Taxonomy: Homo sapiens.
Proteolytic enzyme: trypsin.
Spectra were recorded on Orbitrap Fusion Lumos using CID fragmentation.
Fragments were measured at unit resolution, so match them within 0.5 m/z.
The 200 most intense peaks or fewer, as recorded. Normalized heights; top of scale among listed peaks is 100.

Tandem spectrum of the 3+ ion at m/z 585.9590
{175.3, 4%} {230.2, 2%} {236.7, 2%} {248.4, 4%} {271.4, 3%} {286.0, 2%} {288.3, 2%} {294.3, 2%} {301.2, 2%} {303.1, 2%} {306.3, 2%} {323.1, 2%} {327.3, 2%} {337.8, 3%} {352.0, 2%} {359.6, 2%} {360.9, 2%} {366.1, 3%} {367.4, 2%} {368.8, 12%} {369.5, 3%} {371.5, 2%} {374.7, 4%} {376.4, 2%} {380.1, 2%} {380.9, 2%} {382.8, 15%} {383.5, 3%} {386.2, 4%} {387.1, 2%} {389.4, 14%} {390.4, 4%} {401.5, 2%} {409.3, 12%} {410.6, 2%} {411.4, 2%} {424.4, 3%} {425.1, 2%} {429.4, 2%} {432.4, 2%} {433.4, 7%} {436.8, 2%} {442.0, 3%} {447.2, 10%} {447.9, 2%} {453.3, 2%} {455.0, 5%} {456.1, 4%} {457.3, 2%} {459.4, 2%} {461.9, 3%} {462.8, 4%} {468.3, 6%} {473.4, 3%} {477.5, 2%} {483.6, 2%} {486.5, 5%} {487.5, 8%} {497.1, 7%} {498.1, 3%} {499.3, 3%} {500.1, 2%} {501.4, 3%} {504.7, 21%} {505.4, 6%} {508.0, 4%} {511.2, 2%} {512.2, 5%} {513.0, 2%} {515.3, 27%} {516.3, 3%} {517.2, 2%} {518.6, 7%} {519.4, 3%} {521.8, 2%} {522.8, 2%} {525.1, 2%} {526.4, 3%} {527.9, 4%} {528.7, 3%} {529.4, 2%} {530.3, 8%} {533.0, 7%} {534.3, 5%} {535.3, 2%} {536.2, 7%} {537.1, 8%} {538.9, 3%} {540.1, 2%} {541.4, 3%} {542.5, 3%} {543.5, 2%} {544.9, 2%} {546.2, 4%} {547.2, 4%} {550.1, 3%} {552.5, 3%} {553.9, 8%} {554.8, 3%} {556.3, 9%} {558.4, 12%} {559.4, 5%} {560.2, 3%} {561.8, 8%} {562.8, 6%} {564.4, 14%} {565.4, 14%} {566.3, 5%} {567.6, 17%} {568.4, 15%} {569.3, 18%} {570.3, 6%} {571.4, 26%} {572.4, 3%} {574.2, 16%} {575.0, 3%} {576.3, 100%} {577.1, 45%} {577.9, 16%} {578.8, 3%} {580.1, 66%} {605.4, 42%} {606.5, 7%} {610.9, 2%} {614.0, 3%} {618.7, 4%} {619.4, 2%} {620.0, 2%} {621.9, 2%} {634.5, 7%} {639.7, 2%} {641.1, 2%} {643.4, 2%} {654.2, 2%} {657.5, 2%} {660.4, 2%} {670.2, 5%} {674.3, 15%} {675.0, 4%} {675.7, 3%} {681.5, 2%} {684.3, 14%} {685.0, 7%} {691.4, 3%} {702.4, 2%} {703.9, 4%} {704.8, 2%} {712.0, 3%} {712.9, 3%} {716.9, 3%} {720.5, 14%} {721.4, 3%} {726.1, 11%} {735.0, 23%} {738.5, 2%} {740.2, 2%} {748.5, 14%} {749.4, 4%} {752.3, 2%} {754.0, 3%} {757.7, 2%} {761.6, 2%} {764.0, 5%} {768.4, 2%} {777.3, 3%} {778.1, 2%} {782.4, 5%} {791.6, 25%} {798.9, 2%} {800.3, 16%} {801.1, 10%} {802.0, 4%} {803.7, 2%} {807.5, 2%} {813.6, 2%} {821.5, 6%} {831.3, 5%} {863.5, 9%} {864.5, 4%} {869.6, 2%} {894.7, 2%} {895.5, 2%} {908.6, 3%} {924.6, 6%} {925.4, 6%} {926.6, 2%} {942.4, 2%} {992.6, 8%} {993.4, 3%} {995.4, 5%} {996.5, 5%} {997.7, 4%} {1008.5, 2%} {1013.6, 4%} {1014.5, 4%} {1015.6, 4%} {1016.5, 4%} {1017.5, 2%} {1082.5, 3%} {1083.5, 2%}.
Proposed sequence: (tmt)-RNSSSSSTDSETLR
Certainty: high, 99%
Could also be: none
PTMs: a TMT 6/10/11-plex tag on the N-terminus | Elemental formula: C65[13C]4H119N22[15N]O30 | Protein: Synaptotagmin-like protein 2 (SYTL2, Q9HCH5) | Organism: Homo sapiens | Neutral mass: 1754.855 Da | Residues whose order the peaks leave open: R1-S4, S10-E11
Peak identities: 175.3 -> y1; 389.4 -> y3; 605.4 -> y5; 720.5 -> y6; 821.5 -> y7; 908.6 -> y8; 674.3 -> b4; 576.3 -> b9(2+); 684.3 -> b11(2+); 735.0 -> b12(2+); 791.6 -> b13(2+); 569.3 -> b3-H2O; 567.6 -> b9-H2O(2+); 726.1 -> b12-H2O(2+); 580.1 -> parent-H2O(3+); 390.4 -> y3 iso1; 570.3 -> b3-H2O iso1; 606.5 -> y5 iso1; 721.4 -> y6 iso1